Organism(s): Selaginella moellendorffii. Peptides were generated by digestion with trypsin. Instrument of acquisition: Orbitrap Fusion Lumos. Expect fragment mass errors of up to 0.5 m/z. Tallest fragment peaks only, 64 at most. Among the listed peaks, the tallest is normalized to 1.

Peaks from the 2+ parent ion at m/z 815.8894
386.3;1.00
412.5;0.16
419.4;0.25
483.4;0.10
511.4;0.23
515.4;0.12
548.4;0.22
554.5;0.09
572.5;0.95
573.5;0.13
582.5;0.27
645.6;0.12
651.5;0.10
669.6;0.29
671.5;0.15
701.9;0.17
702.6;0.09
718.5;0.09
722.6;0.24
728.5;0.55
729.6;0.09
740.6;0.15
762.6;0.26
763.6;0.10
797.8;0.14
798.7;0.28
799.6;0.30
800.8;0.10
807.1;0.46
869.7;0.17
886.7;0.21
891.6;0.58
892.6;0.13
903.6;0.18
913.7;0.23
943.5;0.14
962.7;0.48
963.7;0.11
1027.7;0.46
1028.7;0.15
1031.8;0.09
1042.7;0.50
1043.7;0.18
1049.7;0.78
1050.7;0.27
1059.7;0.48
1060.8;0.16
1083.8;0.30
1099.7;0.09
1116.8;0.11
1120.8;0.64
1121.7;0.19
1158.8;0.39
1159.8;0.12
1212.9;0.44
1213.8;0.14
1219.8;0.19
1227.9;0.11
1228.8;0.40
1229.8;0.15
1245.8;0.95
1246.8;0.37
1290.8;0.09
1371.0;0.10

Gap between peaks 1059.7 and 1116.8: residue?
The spacing comes out at 57.1. That corresponds to glycine (G), residue mass 57.0.

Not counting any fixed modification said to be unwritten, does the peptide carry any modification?
No, there is none to report.

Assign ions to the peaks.
386.3: y4
515.4: y5
572.5: y6
671.5: y7
728.5: y8
799.6: y9
913.7: y10
1027.7: y11
1158.8: y12
645.6: y13++
718.5: b6
903.6: b8
1059.7: b10
1116.8: b11
1245.8: b12
554.5: y6-H2O
886.7: b8-NH3
943.5: b9-NH3
1099.7: b11-NH3
807.1: precursor-H2O++
573.5: y6 isotope
729.6: y8 isotope
800.8: y9 isotope
1028.7: y11 isotope
1060.8: b10 isotope
1159.8: y12 isotope
1246.8: b12 isotope

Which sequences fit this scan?
LDIMMNNAGVGEPGGR
Posterior probability: 99%

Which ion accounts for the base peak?
m/z 386.3 is identified as y4, representing the last 4 residues (PGGR), charge 1+.

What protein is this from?
Uncharacterized protein (SELMODRAFT_408395, D8R859), residues 80 to 95; it is shared, with other genes numbering 1.

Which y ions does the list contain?
y4, y5, y6, y7, y8, y9, y10, y11, y12 and y13.

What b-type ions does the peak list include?
b6, b8, b10, b11 and b12.